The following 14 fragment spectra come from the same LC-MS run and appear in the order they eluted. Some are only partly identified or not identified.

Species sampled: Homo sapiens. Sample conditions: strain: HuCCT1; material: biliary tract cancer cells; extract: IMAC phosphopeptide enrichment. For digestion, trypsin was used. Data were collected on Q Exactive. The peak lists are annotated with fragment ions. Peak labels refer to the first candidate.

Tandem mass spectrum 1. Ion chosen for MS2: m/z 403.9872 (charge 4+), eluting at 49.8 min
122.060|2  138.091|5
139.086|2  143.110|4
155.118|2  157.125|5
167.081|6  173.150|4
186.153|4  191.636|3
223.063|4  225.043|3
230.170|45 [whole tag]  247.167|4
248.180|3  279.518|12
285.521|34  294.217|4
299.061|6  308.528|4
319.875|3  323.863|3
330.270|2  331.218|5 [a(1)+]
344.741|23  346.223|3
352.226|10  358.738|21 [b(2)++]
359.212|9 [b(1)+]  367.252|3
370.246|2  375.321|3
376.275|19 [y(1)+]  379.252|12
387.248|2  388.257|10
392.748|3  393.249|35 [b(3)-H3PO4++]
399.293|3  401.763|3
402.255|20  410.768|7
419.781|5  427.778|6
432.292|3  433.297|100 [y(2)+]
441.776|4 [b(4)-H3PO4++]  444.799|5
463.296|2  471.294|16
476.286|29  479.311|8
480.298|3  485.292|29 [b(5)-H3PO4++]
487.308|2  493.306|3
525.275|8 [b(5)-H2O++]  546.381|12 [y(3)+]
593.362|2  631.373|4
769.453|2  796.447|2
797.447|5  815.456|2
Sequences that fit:
  [TMT6plex]-EK[TMT6plex]S[Phospho]PSLGK[TMT6plex]: 0.95
Calculated monoisotopic mass: 1611.9206 Da | Share of listed intensity explained: 47% | Bonds covered: 5 of 7 | Source protein: Ribosomal L1 domain-containing protein 1 (RSL1D1, O76021) | Order not shown by the fragments: S3-S5

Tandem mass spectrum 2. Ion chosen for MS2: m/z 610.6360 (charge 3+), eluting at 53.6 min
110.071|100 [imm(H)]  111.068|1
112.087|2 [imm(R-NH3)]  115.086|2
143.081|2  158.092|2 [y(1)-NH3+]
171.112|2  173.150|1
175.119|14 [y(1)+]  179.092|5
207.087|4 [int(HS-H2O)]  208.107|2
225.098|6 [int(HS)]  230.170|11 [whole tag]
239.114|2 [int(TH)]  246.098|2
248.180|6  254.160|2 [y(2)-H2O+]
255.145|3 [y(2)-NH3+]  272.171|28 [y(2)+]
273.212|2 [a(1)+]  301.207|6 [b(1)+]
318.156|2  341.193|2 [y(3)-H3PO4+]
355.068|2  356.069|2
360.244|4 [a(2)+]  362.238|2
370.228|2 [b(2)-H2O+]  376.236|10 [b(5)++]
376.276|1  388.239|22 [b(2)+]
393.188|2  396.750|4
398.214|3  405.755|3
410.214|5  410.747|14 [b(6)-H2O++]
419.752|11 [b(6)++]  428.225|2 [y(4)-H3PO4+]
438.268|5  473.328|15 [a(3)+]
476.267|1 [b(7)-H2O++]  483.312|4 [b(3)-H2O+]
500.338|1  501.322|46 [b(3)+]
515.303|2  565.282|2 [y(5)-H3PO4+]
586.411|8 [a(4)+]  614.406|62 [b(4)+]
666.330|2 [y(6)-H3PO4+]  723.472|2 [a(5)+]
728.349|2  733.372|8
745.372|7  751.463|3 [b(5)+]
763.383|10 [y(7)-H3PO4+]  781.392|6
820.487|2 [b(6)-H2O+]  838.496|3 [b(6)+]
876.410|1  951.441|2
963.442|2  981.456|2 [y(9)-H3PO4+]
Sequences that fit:
  [TMT6plex]-ASLLHSMPTHSS[Phospho]PR: 0.95
Calculated monoisotopic mass: 1828.8858 Da | Share of listed intensity explained: 83% | Bonds covered: 8 of 13 | Source protein: CLIP-associating protein 2 (CLASP2, O75122) | Order not shown by the fragments: M7-S12

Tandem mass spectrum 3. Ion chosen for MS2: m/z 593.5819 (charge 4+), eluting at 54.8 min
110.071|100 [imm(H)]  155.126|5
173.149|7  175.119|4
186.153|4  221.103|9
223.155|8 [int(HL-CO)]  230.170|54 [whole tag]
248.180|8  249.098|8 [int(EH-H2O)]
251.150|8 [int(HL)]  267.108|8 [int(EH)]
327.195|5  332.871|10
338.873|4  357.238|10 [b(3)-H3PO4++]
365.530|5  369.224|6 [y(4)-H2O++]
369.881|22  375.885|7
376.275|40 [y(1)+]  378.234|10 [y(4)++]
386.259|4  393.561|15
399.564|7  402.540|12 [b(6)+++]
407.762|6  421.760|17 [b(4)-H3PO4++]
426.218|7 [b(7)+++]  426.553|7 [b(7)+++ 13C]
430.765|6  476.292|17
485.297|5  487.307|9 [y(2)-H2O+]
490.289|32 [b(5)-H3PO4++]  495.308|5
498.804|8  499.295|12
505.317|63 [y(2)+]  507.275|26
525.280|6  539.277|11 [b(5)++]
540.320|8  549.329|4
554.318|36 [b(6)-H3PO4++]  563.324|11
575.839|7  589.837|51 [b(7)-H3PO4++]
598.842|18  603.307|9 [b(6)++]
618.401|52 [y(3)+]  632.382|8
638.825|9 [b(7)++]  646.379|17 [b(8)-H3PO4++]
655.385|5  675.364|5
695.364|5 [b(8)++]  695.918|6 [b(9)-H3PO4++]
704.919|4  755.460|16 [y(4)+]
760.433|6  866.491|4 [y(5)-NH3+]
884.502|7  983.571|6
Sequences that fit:
  [TMT6plex]-K[TMT6plex]GS[Phospho]EHQAIVQHLEK[TMT6plex]: 0.99
Calculated monoisotopic mass: 2370.3029 Da | Share of listed intensity explained: 67% | Bonds covered: 8 of 13 | Source protein: Protein RRP5 homolog (PDCD11, Q14690) | Order not shown by the fragments: K1-H5, V9-Q10

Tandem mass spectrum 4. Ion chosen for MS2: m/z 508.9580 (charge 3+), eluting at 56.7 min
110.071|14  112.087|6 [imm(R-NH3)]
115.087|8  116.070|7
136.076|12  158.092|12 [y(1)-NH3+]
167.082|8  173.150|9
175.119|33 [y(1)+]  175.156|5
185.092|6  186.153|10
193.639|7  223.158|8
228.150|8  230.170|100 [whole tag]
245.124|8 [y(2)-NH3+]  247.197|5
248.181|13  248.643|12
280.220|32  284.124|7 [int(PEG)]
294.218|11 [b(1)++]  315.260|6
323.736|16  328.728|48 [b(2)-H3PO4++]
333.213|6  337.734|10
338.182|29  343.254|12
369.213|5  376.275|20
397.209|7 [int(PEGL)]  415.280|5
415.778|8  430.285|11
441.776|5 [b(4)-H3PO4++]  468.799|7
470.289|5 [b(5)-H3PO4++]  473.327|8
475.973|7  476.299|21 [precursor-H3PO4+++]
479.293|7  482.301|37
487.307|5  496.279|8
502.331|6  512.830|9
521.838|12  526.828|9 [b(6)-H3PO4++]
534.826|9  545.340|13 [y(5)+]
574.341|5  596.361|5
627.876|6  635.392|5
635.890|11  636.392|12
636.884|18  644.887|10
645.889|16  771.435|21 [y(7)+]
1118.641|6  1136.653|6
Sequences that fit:
  [TMT6plex]-K[TMT6plex]S[Phospho]PEGLISR: 0.90
Calculated monoisotopic mass: 1523.8478 Da | Share of listed intensity explained: 38% | Bonds covered: 4 of 8 | Source protein: Ubiquitin carboxyl-terminal hydrolase 36 (USP36, Q9P275) | Order not shown by the fragments: P3-E4, G5-S8

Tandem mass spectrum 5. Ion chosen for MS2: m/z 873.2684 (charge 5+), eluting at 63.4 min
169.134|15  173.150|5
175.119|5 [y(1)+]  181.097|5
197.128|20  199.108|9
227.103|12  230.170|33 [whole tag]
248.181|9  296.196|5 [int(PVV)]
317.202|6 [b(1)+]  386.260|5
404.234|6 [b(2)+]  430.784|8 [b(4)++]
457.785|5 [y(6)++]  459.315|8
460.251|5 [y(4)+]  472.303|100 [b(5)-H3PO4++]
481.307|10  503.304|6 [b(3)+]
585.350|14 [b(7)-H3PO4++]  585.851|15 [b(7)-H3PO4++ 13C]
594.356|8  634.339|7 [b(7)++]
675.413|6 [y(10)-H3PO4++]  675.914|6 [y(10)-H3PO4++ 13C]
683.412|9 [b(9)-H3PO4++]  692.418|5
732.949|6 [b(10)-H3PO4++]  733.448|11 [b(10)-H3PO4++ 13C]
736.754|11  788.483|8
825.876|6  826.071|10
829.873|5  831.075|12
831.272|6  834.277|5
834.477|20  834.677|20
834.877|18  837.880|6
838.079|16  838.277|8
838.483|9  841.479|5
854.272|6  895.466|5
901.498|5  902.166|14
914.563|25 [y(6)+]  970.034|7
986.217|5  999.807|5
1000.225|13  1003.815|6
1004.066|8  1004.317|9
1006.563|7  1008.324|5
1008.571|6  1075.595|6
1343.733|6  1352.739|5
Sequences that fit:
  [TMT6plex]-SSVK[TMT6plex]T[Phospho]PEPVVPTAPELRPSTSTDRPVT[Phospho]PK[TMT6plex]PTSR: 0.75
  anything else: 0.25

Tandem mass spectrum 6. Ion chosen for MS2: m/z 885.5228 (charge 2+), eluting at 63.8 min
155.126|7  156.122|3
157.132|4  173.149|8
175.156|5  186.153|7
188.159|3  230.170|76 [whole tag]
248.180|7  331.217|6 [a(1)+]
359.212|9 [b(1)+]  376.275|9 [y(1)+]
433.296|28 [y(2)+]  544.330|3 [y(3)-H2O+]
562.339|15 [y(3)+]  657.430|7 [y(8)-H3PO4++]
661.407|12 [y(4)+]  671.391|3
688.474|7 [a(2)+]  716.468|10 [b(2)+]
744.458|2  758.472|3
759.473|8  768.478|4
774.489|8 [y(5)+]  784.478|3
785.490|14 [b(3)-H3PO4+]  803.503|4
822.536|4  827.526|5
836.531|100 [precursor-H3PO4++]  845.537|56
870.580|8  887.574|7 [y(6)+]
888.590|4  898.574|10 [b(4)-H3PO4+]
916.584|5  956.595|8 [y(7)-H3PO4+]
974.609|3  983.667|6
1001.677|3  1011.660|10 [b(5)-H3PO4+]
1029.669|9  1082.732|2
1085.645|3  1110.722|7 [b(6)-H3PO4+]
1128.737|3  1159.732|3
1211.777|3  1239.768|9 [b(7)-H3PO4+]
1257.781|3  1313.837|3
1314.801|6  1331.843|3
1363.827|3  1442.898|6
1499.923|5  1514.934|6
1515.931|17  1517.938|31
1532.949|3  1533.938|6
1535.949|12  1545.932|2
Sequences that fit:
  [TMT6plex]-EK[TMT6plex]S[Phospho]LIVEGK[TMT6plex]: 0.99
Calculated monoisotopic mass: 1769.0308 Da | Share of listed intensity explained: 55% | Bonds covered: 8 of 8 | Source protein: Protein DEK (DEK, P35659) | Order not shown by the fragments: none

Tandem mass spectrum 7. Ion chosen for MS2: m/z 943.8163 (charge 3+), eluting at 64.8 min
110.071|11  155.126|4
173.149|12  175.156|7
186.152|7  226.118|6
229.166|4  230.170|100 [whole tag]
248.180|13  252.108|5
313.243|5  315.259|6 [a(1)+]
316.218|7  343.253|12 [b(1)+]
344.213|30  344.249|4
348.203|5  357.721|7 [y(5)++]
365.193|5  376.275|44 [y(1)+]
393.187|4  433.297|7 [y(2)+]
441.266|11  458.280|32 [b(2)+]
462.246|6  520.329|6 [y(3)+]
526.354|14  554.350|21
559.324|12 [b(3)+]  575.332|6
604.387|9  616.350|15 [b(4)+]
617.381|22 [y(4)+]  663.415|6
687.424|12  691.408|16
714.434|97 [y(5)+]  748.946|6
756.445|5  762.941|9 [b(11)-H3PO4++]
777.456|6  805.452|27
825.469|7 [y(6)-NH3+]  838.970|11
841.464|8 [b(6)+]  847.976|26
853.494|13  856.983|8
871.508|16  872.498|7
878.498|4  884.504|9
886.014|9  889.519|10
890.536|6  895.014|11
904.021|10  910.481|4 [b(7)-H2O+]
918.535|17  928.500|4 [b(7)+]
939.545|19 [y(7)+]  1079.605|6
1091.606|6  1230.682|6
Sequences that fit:
  [TMT6plex]-LDTGPQSLS[Phospho]GK[TMT6plex]ST[Phospho]PQPPSGK[TMT6plex]: 0.40
  [TMT6plex]-LDTGPQS[Phospho]LSGK[TMT6plex]ST[Phospho]PQPPSGK[TMT6plex]: 0.35
  [TMT6plex]-LDTGPQSLS[Phospho]GK[TMT6plex]S[Phospho]TPQPPSGK[TMT6plex]: 0.10
  [TMT6plex]-LDTGPQS[Phospho]LSGK[TMT6plex]S[Phospho]TPQPPSGK[TMT6plex]: 0.05
The peaks do not settle the modification site.
Source protein: General transcription factor IIF subunit 1 (GTF2F1, P35269)

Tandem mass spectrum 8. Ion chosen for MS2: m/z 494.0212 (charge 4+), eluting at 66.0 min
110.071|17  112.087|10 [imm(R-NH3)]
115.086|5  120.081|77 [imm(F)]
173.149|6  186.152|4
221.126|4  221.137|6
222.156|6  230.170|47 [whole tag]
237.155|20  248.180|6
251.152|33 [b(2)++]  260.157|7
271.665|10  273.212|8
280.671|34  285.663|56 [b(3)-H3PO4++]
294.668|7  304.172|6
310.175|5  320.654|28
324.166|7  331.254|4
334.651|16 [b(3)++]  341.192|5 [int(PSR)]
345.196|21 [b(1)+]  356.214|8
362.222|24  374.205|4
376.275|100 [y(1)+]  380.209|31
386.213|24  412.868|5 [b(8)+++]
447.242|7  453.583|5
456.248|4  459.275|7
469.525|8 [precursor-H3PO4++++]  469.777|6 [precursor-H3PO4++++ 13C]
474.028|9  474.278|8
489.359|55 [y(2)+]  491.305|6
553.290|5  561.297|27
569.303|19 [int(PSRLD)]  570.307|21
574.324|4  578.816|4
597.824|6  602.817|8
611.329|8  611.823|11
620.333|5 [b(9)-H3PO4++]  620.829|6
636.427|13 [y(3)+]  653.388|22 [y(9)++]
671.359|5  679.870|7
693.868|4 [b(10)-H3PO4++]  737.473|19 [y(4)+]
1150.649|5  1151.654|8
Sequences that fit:
  [TMT6plex]-DRS[Phospho]PSRLDTFLK[TMT6plex]: 0.98
Calculated monoisotopic mass: 1972.0549 Da | Share of listed intensity explained: 53% | Bonds covered: 7 of 11 | Source protein: Centrosomal protein of 135 kDa (CEP135, Q66GS9) | Order not shown by the fragments: P4-D8

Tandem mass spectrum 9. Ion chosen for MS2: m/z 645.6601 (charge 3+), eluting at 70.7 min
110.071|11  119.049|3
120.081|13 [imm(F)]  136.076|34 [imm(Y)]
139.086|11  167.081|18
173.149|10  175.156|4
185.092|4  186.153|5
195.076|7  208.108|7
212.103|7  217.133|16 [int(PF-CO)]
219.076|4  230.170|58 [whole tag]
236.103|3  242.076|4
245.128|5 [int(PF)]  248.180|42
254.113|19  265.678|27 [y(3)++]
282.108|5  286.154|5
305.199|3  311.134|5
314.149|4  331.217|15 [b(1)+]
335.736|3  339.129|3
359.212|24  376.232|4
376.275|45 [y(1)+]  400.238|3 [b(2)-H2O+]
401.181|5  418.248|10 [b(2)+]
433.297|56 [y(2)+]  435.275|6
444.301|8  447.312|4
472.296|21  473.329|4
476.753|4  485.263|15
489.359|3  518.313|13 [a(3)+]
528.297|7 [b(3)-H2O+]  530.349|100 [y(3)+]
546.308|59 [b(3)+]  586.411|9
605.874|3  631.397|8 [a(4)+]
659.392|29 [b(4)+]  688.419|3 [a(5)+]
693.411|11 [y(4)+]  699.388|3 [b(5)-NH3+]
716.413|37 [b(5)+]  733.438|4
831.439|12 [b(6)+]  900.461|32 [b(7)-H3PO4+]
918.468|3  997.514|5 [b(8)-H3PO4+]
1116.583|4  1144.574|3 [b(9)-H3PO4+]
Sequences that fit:
  [TMT6plex]-TSQLGDS[Phospho]PFYPGK[TMT6plex]: 0.99
Calculated monoisotopic mass: 1933.9592 Da | Share of listed intensity explained: 66% | Bonds covered: 10 of 12 | Source protein: Nuclear pore complex protein Nup153 (NUP153, P49790) | Order not shown by the fragments: S7-F9

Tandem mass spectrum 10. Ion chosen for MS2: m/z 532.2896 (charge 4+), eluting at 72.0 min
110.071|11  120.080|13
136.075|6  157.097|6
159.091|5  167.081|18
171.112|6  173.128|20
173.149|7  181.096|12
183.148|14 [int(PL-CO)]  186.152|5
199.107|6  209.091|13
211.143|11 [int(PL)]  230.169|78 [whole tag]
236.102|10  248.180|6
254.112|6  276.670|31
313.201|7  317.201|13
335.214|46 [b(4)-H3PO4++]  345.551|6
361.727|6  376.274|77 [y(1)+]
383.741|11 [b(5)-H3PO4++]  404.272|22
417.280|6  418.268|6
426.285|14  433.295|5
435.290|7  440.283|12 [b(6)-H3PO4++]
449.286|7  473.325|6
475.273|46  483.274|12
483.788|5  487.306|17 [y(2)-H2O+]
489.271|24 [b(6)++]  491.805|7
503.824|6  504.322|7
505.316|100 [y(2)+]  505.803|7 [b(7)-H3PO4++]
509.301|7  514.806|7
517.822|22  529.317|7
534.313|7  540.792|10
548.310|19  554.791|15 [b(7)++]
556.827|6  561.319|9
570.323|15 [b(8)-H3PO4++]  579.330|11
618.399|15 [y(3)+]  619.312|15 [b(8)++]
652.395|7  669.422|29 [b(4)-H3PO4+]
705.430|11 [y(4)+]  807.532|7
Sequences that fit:
  [TMT6plex]-RITS[Phospho]PLMEPSSIEK[TMT6plex]: 0.85
  [TMT6plex]-RIT[Phospho]SPLMEPSSIEK[TMT6plex]: 0.10
The peaks do not settle the modification site.
Calculated monoisotopic mass: 2125.1260 Da | Share of listed intensity explained: 51% | Bonds covered: 7 of 13 | Source protein: Proteasome subunit alpha type-5 (PSMA5, P28066) | Order not shown by the fragments: R1-L6, P9-S10

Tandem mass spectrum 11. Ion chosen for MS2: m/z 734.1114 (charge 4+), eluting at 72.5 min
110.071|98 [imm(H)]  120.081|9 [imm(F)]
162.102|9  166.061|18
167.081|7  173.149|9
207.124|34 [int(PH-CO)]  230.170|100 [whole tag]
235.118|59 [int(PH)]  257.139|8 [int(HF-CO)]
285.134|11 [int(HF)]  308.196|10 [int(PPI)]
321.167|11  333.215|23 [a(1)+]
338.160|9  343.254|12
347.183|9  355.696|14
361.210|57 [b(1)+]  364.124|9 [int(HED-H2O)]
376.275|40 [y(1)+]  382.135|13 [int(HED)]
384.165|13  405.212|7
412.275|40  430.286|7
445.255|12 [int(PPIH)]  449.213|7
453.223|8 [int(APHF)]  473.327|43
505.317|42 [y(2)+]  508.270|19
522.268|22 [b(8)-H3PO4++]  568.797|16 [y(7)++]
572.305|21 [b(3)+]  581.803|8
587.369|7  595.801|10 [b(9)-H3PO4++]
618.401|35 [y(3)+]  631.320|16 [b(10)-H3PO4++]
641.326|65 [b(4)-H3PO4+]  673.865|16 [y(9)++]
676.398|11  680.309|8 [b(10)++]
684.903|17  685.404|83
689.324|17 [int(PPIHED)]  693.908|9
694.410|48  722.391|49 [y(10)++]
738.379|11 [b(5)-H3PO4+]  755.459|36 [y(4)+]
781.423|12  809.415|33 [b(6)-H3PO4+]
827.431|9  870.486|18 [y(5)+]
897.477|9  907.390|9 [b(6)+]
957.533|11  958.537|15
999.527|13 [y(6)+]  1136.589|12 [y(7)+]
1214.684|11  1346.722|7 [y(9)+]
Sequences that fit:
  [TMT6plex]-MPNS[Phospho]PAPHFAMPPIHEDHLEK[TMT6plex]: 0.99
Calculated monoisotopic mass: 2932.4171 Da | Share of listed intensity explained: 66% | Bonds covered: 13 of 20 | Source protein: Beta/gamma crystallin domain-containing protein 1 (CRYBG1, Q9Y4K1) | Order not shown by the fragments: P2-N3, S4-A6, P7-A10, P13-I14

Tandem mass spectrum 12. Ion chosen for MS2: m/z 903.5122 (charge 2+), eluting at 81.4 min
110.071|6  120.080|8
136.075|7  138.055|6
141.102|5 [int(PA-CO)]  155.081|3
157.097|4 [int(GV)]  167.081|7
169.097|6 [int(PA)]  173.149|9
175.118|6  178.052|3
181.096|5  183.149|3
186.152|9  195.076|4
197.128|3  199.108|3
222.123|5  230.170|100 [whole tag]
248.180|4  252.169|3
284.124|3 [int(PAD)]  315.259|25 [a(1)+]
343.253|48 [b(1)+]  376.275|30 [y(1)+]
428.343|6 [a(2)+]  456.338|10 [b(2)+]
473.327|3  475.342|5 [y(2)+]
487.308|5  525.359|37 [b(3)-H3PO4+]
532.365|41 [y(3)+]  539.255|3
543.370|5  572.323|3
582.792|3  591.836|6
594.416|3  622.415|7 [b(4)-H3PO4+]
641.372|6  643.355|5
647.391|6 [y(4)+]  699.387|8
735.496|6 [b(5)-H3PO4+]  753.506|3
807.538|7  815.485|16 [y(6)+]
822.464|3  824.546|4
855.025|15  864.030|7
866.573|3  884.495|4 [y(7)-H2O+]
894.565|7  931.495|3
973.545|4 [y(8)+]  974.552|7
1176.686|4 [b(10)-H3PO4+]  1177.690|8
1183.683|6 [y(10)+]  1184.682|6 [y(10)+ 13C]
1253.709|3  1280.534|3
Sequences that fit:
  [TMT6plex]-LIS[Phospho]PLASPADGVK[TMT6plex]: 0.75
  [TMT6plex]-LISPLAS[Phospho]PADGVK[TMT6plex]: 0.25
The peaks do not settle the modification site.
Source protein: Protein ELYS (AHCTF1, Q8WYP5)

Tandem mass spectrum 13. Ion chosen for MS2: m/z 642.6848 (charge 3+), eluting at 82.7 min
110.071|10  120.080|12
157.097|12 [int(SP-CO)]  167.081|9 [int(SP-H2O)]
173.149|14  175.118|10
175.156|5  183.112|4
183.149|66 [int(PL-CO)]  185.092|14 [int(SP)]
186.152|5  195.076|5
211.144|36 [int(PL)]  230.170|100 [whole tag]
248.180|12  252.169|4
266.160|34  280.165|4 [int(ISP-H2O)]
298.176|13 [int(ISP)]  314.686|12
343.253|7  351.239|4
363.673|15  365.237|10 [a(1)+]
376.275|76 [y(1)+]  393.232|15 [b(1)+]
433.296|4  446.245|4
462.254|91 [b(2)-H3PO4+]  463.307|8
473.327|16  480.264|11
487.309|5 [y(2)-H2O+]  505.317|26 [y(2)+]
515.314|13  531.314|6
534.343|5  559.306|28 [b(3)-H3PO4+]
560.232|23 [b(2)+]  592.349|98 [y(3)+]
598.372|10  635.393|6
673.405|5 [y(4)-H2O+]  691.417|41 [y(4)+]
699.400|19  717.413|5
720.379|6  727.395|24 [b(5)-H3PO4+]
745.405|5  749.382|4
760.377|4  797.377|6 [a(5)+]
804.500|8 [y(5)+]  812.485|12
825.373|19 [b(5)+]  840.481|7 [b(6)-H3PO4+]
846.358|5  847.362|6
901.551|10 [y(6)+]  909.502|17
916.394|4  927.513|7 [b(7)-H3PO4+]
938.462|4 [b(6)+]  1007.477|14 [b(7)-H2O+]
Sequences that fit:
  [TMT6plex]-YS[Phospho]PPAISPLVSEK[TMT6plex]: 0.99
Calculated monoisotopic mass: 1925.0317 Da | Share of listed intensity explained: 71% | Bonds covered: 10 of 12 | Source protein: Ubiquitin carboxyl-terminal hydrolase 10 (USP10, Q14694) | Order not shown by the fragments: P3-A5

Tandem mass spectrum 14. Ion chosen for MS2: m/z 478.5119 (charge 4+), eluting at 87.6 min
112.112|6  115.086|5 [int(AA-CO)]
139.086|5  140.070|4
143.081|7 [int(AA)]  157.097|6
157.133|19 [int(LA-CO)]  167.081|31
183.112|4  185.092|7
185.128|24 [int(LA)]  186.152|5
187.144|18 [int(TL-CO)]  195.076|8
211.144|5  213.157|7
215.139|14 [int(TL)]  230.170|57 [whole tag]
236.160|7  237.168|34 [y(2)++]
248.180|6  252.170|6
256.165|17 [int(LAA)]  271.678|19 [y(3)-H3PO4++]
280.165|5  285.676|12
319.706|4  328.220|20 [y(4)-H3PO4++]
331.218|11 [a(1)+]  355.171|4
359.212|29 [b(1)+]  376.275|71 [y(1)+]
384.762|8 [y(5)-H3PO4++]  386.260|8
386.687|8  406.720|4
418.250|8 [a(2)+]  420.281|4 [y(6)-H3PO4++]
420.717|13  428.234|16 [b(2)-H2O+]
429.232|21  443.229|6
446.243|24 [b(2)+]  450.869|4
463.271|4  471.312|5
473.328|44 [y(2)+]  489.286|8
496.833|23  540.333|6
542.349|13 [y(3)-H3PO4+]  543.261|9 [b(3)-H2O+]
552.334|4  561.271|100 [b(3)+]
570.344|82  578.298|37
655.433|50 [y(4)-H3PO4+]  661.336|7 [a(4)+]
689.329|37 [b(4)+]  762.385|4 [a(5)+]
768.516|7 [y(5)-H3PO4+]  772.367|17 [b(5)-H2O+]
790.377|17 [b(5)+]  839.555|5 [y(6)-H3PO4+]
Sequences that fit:
  [TMT6plex]-ESDQTLAALLS[Phospho]PK[TMT6plex]: 0.99
Calculated monoisotopic mass: 1910.0168 Da | Share of listed intensity explained: 66% | Bonds covered: 7 of 12 | Source protein: Protein SON (SON, P18583) | Order not shown by the fragments: L6-S11